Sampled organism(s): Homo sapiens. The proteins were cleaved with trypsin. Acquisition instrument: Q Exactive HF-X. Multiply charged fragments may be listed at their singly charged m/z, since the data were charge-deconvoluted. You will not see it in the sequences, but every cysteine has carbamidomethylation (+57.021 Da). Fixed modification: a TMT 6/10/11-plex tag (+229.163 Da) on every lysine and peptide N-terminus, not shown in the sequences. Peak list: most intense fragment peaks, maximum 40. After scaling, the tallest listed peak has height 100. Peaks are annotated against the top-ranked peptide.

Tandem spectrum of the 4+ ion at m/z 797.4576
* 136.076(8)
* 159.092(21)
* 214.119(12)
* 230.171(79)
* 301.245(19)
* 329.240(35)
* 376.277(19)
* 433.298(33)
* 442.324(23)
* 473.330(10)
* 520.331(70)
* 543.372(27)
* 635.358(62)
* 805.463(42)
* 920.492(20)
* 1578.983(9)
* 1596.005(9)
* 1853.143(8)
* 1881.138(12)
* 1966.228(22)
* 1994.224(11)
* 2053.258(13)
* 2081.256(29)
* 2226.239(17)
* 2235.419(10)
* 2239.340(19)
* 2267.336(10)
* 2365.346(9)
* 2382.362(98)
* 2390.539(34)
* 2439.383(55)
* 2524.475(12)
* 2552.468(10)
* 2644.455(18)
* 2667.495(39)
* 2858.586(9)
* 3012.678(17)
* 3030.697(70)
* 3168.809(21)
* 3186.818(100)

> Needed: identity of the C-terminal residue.
The residue is lysine (K).

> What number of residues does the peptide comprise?
Residues: 23.

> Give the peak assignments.
y1 +K at 376.277; y2 +G at 433.298; y3 +S at 520.331; y4 +D at 635.358; y6 +GL at 805.463; y7 +D at 920.492; y20 at 2644.455; y22 +LT at 2858.586; b1 +V at 329.240; b2 +L at 442.324; b3 +T at 543.372; b10 at 1596.005; b13 +PTS at 1881.138; b14 +I at 1994.224; b15 +S at 2081.256; b16 +W at 2267.336; b17 +D at 2382.362; b18 +G at 2439.383; b19 +L at 2552.468; b20 +D at 2667.495; b10-NH3 at 1578.983; b17-NH3 at 2365.346; a1 at 301.245; a13 at 1853.143; a14 at 1966.228; a15 at 2053.258; a16 at 2239.340; a19 at 2524.475; p at 3186.818; imm(W) at 159.092; whole tag at 230.171

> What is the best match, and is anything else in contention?
VLTPTQVKNRPTSISWDGLDSGK
Probability: 99%

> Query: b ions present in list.
b1, b2, b3, b10, b13, b14, b15, b16, b17, b18, b19 and b20.